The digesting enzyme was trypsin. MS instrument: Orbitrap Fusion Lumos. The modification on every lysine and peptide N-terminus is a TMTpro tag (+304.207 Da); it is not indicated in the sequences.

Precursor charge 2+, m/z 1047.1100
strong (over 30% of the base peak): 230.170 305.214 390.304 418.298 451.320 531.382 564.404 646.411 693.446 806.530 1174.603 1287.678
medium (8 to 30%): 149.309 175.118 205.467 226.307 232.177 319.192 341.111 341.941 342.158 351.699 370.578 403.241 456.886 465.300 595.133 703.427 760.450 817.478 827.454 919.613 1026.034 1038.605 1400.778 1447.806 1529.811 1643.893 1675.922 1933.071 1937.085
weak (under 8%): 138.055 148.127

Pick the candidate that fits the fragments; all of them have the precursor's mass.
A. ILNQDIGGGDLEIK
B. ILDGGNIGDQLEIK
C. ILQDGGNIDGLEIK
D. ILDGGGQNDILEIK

D, namely ILDGGGQNDILEIK.

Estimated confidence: very high
Peak labels:
305.214,intact tag
390.304,a(1)
418.298,b(1)
451.320,y(1)
531.382,b(2)
564.404,y(2)
646.411,b(3)
693.446,y(3)
703.427,b(4)
760.450,b(5)
806.530,y(4)
817.478,b(6)
919.613,y(5)
1174.603,b(9)
1287.678,b(10)
1400.778,b(11)
1447.806,y(11)
1529.811,b(12)
1675.922,y(13)